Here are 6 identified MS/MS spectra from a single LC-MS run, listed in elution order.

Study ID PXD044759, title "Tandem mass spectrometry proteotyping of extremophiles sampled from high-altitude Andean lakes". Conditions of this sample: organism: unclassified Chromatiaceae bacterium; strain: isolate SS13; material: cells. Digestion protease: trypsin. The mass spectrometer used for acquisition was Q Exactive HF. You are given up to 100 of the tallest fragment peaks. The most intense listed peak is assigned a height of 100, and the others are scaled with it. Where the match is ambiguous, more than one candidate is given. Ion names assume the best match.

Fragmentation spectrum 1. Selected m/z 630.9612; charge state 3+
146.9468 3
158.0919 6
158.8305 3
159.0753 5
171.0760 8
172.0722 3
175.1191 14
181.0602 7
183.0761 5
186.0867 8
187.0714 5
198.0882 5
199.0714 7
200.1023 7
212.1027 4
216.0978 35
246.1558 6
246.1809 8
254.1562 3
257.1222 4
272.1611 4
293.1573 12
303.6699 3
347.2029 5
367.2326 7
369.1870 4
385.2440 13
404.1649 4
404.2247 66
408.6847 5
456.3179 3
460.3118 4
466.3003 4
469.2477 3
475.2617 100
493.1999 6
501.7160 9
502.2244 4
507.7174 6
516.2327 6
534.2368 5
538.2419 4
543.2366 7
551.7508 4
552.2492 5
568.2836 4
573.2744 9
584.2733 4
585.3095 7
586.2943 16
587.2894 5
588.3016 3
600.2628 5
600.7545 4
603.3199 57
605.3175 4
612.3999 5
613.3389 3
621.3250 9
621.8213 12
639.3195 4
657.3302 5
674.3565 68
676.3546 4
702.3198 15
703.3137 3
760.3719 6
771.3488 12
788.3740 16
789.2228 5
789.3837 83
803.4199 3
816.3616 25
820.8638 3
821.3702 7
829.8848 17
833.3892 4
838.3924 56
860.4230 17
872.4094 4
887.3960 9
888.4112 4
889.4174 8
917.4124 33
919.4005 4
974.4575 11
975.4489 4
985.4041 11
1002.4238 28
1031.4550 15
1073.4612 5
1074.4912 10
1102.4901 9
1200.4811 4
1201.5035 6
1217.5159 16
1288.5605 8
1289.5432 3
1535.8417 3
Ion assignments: 175.1191 [y1 +R]; 246.1558 [y2 +A]; 347.2029 [y3 +T]; 404.2247 [y4 +G]; 475.2617 [y5 +A]; 603.3199 [y6 +Q]; 674.3565 [y7 +A]; 789.3837 [y8 +N[Deamidated]]; 860.4230 [y9 +A]; 974.4575 [y10 +N]; 838.3924 [y16^2+]; 216.0978 [b2 +TN]; 469.2477 [b4 +PR]; 584.2733 [b5 +D]; 788.3740 [b7 +GF]; 917.4124 [b8 +E]; 1031.4550 [b9 +N]; 516.2327 [b9^2+]; 1102.4901 [b10 +A]; 551.7508 [b10^2+]; 1217.5159 [b11 +N[Deamidated]]; 1288.5605 [b12 +A]; 158.0919 [y1-NH3]; 585.3095 [y6-H2O]; 586.2943 [y6-NH3]; 293.1573 [y6-H2O^2+]; 657.3302 [y7-NH3]; 829.8848 [y16-NH3^2+]; 198.0882 [b2-H2O]; 199.0714 [b2-NH3]; 771.3488 [b7-NH3]; 507.7174 [b9-NH3^2+]; 543.2366 [b10-NH3^2+]; 1200.4811 [b11-NH3]; 600.2628 [b11-H2O^2+]; 600.7545 [b11-NH3^2+]; 760.3719 [a7]; 889.4174 [a8]; 1074.4912 [a10]; 159.0753 [int. GT]; 186.0867 [int. NA]; 187.0714 [int. AN[Deamidated]]; 200.1023 [int. AQ]; 212.1027 [int. NP]; 257.1222 [int. QAG]; 369.1870 [int. PRD]; 573.2744 [int. PRDGF]; 702.3198 [int. PRDGFE]; 552.2492 [b10^2+ iso1]
Leading candidate: TNPRDGFENAN[Deamidated]AQAGTAR
ID confidence: 99%
Formula: C76H119N27O30 | Theoretical neutral mass: 1889.8616 Da | Explained intensity: 73%

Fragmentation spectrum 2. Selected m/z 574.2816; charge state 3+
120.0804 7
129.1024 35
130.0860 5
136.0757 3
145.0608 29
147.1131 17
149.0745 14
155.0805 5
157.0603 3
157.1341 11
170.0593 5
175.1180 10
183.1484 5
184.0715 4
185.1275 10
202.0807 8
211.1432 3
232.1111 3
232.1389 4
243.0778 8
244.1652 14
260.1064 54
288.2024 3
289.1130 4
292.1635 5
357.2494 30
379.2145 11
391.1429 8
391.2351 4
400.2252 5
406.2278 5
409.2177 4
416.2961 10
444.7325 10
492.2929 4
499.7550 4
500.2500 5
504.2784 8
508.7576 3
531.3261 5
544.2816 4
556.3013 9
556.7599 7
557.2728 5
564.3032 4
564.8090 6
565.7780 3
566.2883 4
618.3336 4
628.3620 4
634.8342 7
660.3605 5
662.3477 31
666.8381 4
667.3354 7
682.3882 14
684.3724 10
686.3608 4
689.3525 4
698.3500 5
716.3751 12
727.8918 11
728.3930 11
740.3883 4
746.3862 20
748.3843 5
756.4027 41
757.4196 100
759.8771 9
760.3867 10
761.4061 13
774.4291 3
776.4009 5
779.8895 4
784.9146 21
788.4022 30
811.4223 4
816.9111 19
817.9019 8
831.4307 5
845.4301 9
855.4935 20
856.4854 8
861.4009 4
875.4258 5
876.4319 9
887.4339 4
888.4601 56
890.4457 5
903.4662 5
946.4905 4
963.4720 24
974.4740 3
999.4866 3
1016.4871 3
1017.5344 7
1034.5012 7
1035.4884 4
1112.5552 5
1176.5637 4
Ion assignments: 147.1131 [y1 +K]; 357.2494 [y3 +PL]; 504.2784 [y4 +M[Oxidation]]; 689.3525 [y6 +GQ]; 746.3862 [y7 +G]; 875.4258 [y8 +E]; 1176.5637 [y11 +PGF]; 666.8381 [y12^2+ +R]; 716.3751 [y13^2+ +V]; 759.8771 [y14^2+ +S]; 788.4022 [y15^2+ +G]; 816.9111 [y16^2+ +G]; 145.0608 [b2 +SG]; 202.0807 [b3 +G]; 289.1130 [b4 +S]; 544.2816 [b6 +VR]; 698.3500 [b8 +PG]; 845.4301 [b9 +F]; 974.4740 [b10 +E]; 129.1024 [y1-H2O]; 130.0860 [y1-NH3]; 682.3882 [y7-CH4SO]; 684.3724 [y13-CH4SO^2+]; 727.8918 [y14-CH4SO^2+]; 756.4027 [y15-CH4SO^2+]; 779.8895 [y15-NH3^2+]; 784.9146 [y16-CH4SO^2+]; 184.0715 [b3-H2O]; 120.0804 [immonium F]; 667.3354 [y12^2+ iso1]; 728.3930 [y14-CH4SO^2+ iso1]; 876.4319 [y8 iso1]
Leading candidate: SGGSVRPGFEGGQM[Oxidation]PLK isolated at M+1
ID confidence: 90%
Formula: C73H118N22O24S | Theoretical neutral mass: 1718.8410 Da | Explained intensity: 38%

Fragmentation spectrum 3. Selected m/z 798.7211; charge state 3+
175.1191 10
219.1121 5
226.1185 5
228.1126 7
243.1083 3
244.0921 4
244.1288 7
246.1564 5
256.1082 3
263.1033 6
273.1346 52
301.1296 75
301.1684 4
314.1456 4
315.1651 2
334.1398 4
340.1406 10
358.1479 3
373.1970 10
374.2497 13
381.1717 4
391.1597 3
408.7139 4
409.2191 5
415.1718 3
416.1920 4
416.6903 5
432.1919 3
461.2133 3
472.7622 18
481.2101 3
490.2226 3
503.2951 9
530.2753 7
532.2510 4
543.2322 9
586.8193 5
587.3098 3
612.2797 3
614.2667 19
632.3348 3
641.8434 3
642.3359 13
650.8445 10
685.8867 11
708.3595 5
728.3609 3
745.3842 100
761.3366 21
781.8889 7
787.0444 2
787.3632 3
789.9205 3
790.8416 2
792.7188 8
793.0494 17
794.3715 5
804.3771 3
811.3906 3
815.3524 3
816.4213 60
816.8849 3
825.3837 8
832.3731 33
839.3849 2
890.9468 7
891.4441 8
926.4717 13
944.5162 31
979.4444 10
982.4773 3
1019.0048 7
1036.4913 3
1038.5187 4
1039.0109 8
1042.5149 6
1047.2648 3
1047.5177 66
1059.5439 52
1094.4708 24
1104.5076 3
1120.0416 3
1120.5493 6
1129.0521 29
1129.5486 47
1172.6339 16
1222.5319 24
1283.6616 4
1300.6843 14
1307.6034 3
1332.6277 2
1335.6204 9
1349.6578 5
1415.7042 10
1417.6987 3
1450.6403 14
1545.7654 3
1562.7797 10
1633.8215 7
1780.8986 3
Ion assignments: 175.1191 [y1 +R]; 246.1564 [y2 +A]; 374.2497 [y3 +K]; 503.2951 [y4 +E]; 632.3348 [y5 +E]; 745.3842 [y6 +P[Oxidation]]; 373.1970 [y6^2+]; 816.4213 [y7 +A]; 408.7139 [y7^2+]; 944.5162 [y8 +K]; 472.7622 [y8^2+]; 1059.5439 [y9 +D]; 530.2753 [y9^2+]; 1172.6339 [y10 +I]; 586.8193 [y10^2+]; 1300.6843 [y11 +Q]; 650.8445 [y11^2+]; 1415.7042 [y12 +D]; 708.3595 [y12^2+]; 1562.7797 [y13 +F]; 781.8889 [y13^2+]; 1633.8215 [y14 +A]; 1780.8986 [y15 +F]; 890.9468 [y15^2+]; 926.4717 [y16^2+ +A]; 1019.0048 [y18^2+ +GQ]; 1047.5177 [y19^2+ +G]; 1129.0521 [y20^2+ +Y]; 301.1296 [b2 +HY]; 358.1479 [b3 +G]; 415.1718 [b4 +G]; 543.2322 [b5 +Q]; 614.2667 [b6 +A]; 761.3366 [b7 +F]; 381.1717 [b7^2+]; 832.3731 [b8 +A]; 416.6903 [b8^2+]; 979.4444 [b9 +F]; 490.2226 [b9^2+]; 1094.4708 [b10 +D]; 1222.5319 [b11 +Q]; 1335.6204 [b12 +I]; 1450.6403 [b13 +D]; 825.3837 [b15^2+ +KA]; 728.3609 [y6-NH3]; 1042.5149 [y9-NH3]; 1283.6616 [y11-NH3]; 641.8434 [y11-H2O^2+]; 642.3359 [y11-NH3^2+]; 1545.7654 [y13-NH3]; 1038.5187 [y19-H2O^2+]; 1039.0109 [y19-NH3^2+]; 1120.0416 [y20-H2O^2+]; 340.1406 [b3-H2O]; 815.3524 [b8-NH3]; 816.8849 [b15-NH3^2+]; 273.1346 [a2]; 804.3771 [a8]; 792.7188 [p-H2O^3+]; 793.0494 [p-NH3^3+]; 219.1121 [int. AF]; 243.1083 [int. GGQ]; 244.0921 [int. DQ]; 244.1288 [int. DK]; 263.1033 [int. FD]; 314.1456 [int. GGQA]; 315.1651 [int. DKA]; 334.1398 [int. AFD]; 391.1597 [int. FDQ]; 481.2101 [int. FAFD]; 891.4441 [y15^2+ iso1]; 1120.5493 [y20-H2O^2+ iso1]; 1129.5486 [y20^2+ iso1]
Leading candidate: HYGGQAFAFDQIDKAP[Oxidation]EEKAR
ID confidence: 90%
Formula: C106H156N30O34 | Theoretical neutral mass: 2393.1400 Da | Explained intensity: 91%

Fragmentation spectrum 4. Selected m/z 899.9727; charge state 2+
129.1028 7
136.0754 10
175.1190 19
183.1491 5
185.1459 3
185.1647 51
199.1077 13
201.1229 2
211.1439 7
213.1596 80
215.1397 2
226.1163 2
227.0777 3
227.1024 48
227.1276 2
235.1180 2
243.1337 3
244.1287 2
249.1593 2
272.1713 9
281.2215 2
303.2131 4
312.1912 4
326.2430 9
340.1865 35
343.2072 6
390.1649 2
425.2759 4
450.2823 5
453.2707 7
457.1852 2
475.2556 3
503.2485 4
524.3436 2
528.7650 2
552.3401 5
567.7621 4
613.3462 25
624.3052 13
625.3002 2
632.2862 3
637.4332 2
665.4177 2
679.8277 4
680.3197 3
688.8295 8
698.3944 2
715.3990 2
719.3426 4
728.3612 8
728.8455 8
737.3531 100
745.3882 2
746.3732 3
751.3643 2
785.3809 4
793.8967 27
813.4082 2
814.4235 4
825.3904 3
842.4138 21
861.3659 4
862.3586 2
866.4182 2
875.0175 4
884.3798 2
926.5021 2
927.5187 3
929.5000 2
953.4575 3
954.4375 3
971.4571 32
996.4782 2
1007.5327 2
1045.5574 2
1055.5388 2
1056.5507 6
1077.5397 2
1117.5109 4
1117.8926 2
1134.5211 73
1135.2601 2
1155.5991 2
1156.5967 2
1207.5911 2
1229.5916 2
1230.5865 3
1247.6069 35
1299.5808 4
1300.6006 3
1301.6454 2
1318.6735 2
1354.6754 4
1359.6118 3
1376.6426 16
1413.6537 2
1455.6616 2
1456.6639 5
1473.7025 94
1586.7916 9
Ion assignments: 175.1190 [y1 +R]; 303.2131 [y2 +K]; 450.2823 [y3 +F]; 613.3462 [y4 +Y]; 842.4138 [y6 +NN[Deamidated]]; 971.4571 [y7 +E]; 1134.5211 [y8 +Y]; 567.7621 [y8^2+]; 1247.6069 [y9 +I]; 624.3052 [y9^2+]; 1376.6426 [y10 +E]; 688.8295 [y10^2+]; 1473.7025 [y11 +P]; 737.3531 [y11^2+]; 1586.7916 [y12 +L]; 793.8967 [y12^2+]; 213.1596 [b2 +LV]; 326.2430 [b3 +L]; 552.3401 [b5 +PE]; 665.4177 [b6 +I]; 825.3904 [y6-NH3]; 953.4575 [y7-H2O]; 954.4375 [y7-NH3]; 1229.5916 [y9-H2O]; 1230.5865 [y9-NH3]; 1359.6118 [y10-NH3]; 679.8277 [y10-H2O^2+]; 680.3197 [y10-NH3^2+]; 1456.6639 [y11-NH3]; 728.8455 [y11-NH3^2+]; 785.3809 [y12-NH3^2+]; 185.1647 [a2]; 524.3436 [a5]; 183.1491 [int. LP-CO]; 199.1077 [int. PE-CO]; 211.1439 [int. LP]; 215.1397 [int. EI-CO]; 227.1024 [int. PE]; 243.1337 [int. EI]; 340.1865 [int. LPE]; 453.2707 [int. LPEI]; 503.2485 [int. PEIY]; 136.0754 [immonium Y]
Leading candidate: LVLPEIYENN[Deamidated]YFKR
ID confidence: 95%
Formula: C85H127N19O24 | Theoretical neutral mass: 1797.9301 Da | Explained intensity: 83%

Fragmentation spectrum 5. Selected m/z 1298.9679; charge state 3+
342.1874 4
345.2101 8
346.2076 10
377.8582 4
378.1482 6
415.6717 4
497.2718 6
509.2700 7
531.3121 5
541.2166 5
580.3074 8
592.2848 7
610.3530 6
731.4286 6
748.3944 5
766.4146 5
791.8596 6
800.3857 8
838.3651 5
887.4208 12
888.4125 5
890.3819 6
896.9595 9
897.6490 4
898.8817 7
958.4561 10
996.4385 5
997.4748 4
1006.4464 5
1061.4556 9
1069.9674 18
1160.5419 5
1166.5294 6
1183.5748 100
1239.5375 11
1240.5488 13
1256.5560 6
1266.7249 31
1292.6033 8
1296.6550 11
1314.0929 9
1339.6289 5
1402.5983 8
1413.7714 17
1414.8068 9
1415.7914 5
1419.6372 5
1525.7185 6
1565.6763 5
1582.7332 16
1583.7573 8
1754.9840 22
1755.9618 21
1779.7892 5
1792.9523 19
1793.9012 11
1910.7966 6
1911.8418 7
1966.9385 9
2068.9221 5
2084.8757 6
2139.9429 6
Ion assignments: 346.2076 [y3 +AQK]; 509.2700 [y4 +Y]; 580.3074 [y5 +A]; 800.3857 [y7 +GY]; 887.4208 [y8 +S]; 958.4561 [y9 +A]; 1183.5748 [y11 +PQ]; 592.2848 [y11^2+]; 1296.6550 [y12 +I]; 1792.9523 [y17]; 896.9595 [y17^2+]; 1256.5560 [b11]; 1419.6372 [b12 +Y]; 791.8596 [b13^2+ +Y]; 1166.5294 [y11-NH3]; 1239.5375 [b11-NH3]; 1402.5983 [b12-NH3]; 1565.6763 [b13-NH3]; 898.8817 [b15-H2O^2+]; 2084.8757 [b18-NH3]; 1292.6033 [p-H2O^3+]; 497.2718 [int. PLGTQ]; 610.3530 [int. PLGTQI]; 1240.5488 [b11-NH3 iso1]
Leading candidate: QMPVHYGSQDIYYMTISSPLGTQIPQASGYAYAQK isolated at M+1
ID confidence: 85%
Formula: C175H261N43O54S2 | Theoretical neutral mass: 3892.8440 Da | Explained intensity: 48%

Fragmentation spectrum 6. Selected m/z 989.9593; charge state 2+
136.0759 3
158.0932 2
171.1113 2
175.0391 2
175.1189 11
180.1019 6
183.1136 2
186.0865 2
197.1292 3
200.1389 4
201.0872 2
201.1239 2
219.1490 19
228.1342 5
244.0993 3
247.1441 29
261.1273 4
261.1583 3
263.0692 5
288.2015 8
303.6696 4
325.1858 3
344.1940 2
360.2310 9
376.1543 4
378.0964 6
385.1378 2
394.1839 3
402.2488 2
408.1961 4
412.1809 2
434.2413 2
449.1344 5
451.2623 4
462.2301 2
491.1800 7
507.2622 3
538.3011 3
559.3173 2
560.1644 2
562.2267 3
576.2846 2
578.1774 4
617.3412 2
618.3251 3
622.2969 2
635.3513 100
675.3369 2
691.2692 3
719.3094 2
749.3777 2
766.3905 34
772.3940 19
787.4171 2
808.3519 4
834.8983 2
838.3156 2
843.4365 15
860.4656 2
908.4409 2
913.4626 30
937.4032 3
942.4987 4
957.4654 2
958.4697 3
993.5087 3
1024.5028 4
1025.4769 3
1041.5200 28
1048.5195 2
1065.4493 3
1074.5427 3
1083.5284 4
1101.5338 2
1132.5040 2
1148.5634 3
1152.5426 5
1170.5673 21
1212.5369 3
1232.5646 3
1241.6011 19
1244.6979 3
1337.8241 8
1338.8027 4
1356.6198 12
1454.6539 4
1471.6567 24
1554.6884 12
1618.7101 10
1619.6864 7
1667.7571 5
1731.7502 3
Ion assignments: 175.1189 [y1 +R]; 288.2015 [y2 +L]; 451.2623 [y3 +Y]; 538.3011 [y4 +S]; 635.3513 [y5 +P]; 766.3905 [y6 +M]; 913.4626 [y7 +F]; 1041.5200 [y8 +Q]; 1170.5673 [y9 +E]; 1241.6011 [y10 +A]; 1356.6198 [y11 +D]; 1471.6567 [y12 +D]; 1618.7101 [y13 +M[Oxidation]]; 1731.7502 [y14 +I]; 247.1441 [b2 +VF]; 360.2310 [b3 +I]; 507.2622 [b4 +M[Oxidation]]; 622.2969 [b5 +D]; 808.3519 [b7 +DA]; 937.4032 [b8 +E]; 1065.4493 [b9 +Q]; 1212.5369 [b10 +F]; 158.0932 [y1-NH3]; 434.2413 [y3-NH3]; 617.3412 [y5-H2O]; 618.3251 [y5-NH3]; 749.3777 [y6-NH3]; 1024.5028 [y8-NH3]; 1152.5426 [y9-H2O]; 1454.6539 [y12-NH3]; 1554.6884 [y13-CH4SO]; 719.3094 [b6-H2O]; 219.1490 [a2]; 957.4654 [p-CH4SO^2+]; 201.0872 [int. AE]; 261.1273 [int. IM[Oxidation]]; 261.1583 [int. FI]; 263.0692 [int. M[Oxidation]D]; 376.1543 [int. IM[Oxidation]D]; 378.0964 [int. M[Oxidation]DD]; 408.1961 [int. FIM[Oxidation]]; 449.1344 [int. M[Oxidation]DDA]; 491.1800 [int. IM[Oxidation]DD]; 136.0759 [immonium Y]
Leading candidate: VFIM[Oxidation]DDAEQFMPSYLR isolated at M+1
ID confidence: 99%
Formula: C89H132N20O27S2 | Theoretical neutral mass: 1976.9012 Da | Explained intensity: 73%